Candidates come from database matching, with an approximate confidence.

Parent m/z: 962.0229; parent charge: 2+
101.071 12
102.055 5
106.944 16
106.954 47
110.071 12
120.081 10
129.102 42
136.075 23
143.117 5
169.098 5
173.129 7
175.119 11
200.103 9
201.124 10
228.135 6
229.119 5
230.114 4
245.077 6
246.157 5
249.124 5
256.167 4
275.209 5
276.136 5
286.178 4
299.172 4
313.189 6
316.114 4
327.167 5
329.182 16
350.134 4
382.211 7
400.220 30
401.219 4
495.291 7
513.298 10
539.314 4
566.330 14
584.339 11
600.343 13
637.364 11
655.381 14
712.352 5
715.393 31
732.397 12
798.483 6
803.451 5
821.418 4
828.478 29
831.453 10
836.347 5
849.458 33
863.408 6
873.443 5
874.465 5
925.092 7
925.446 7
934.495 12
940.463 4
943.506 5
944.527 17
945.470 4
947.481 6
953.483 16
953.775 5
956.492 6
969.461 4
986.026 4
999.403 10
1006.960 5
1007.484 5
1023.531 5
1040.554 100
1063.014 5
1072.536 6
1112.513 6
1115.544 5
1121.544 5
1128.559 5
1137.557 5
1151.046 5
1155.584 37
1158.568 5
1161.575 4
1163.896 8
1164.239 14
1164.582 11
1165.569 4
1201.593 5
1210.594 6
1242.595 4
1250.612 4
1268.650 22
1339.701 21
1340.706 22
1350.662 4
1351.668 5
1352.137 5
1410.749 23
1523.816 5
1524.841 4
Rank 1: TVQALAALDPDIPVC[+71.0371]VAR (confidence 70%) / something unlisted (confidence 30%)
Annotation: Imm-Q (101.071), a2 (173.129), y1 (175.119), QA internal (200.103), b2 (201.124), VQ internal (228.135), LD internal (229.119), y2 (246.157), ALA internal (256.167), VQA internal (299.172), QAL internal (313.189), b3 (329.182), b4-H2O (382.211), b4 (400.220), b5-H2O (495.291), b5 (513.298), b6-H2O (566.330), b6 (584.339), b7-H2O (637.364), b7 (655.381), y6 (715.393), y7 (828.478), y8 (943.506), y9-NH3 (1023.531), y9 (1040.554), y10-H2O (1137.557), y10 (1155.584), y11 (1268.650), y12 (1339.701), y12 M+1 (1340.706), y13 (1410.749), y14 (1523.816)

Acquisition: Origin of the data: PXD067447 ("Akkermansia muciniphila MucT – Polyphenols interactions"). In terms of species, the sample is from Akkermansia muciniphila ATCC BAA-835. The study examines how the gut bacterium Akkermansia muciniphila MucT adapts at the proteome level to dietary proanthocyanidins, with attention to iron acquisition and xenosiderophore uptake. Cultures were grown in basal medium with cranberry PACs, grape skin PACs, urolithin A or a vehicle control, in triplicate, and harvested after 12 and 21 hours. Sample conditions: strain: MucT (ATCC BAA-835); material: cells; medium: basal medium; treatment: vehicle control; time: 21 h. Digest: trypsin. Instrument = Orbitrap Exploris 480; fragmentation = HCD.